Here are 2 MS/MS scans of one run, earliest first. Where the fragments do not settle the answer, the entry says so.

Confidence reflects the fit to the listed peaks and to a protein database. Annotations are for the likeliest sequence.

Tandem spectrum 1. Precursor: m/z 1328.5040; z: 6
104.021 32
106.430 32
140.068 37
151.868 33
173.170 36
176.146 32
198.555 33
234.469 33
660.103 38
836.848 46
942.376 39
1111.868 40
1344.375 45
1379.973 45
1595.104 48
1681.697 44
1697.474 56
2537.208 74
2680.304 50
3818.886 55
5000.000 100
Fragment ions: none
Ranking: unassigned
Neutral mass: 7964.980 Da

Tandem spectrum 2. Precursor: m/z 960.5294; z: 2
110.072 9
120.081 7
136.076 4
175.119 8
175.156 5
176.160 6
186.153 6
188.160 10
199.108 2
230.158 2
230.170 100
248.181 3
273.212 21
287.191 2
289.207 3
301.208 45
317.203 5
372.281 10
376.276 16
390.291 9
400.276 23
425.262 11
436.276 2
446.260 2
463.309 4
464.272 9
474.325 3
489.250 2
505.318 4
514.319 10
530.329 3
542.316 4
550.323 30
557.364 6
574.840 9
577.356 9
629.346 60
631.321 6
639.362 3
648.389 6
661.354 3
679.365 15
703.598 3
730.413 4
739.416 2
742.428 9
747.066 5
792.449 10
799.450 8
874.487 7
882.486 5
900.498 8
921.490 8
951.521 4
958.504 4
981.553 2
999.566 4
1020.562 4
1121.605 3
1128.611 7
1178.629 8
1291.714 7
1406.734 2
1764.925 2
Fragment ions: none
Ranking: unassigned
Neutral mass: 1919.044 Da

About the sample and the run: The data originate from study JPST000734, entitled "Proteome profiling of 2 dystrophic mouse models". The biological source of the sample is Mus musculus. Experimental condition: strain: C57BL/6 background; material: tibialis anterior muscle; health: mixed: healthy and Duchenne muscular dystrophy models; time: 16 weeks of age; multiplexed genotypes: wild type, mdx, mdx52 (3 mice each); fraction: IEF fraction 62. For digestion, trypsin was used. The measurements used Q Exactive as the mass spectrometer and HCD for fragmentation.